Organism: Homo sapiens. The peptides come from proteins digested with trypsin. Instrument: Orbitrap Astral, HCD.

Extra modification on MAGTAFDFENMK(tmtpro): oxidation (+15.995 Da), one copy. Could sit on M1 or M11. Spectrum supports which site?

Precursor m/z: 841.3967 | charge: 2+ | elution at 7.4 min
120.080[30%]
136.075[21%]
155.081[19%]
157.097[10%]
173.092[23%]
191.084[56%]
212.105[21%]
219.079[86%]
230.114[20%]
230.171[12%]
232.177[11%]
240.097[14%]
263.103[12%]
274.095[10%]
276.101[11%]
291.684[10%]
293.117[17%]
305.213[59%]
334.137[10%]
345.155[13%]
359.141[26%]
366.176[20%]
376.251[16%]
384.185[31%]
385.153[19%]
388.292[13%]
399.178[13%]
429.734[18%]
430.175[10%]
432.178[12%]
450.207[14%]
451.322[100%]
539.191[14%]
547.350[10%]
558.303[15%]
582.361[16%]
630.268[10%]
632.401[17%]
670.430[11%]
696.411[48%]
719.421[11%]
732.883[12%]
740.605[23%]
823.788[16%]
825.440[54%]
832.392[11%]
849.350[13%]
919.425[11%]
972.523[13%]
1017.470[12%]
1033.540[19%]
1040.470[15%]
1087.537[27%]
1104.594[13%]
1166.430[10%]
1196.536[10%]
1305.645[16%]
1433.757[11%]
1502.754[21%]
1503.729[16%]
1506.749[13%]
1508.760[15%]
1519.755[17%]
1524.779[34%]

A modification at M1 accounts for b2 at 219.079, y3 at 696.411 and y4 at 825.440, whereas one at M11 does not. The residue carrying it is M1: M(ox)AGTAFDFENMK(tmtpro).

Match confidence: firm, 99%
Fragment ions: 120.080 [F immonium] | 155.081 [b2-CH4SO] | 191.084 [a2] | 212.105 [b3-CH4SO] | 219.079 [b2] | 230.114 [int. AGT] | 276.101 [b3] | 305.213 [tag ion] | 334.137 [int. AFD] | 359.141 [b4-H2O] | 384.185 [b5-CH4SO] | 430.175 [b5-H2O] | 451.322 [y1] | 582.361 [y2] | 696.411 [y3] | 825.440 [y4] | 832.392 [precursor-H2O(2+)] | 972.523 [y5] | 1087.537 [y6] | 1305.645 [y8]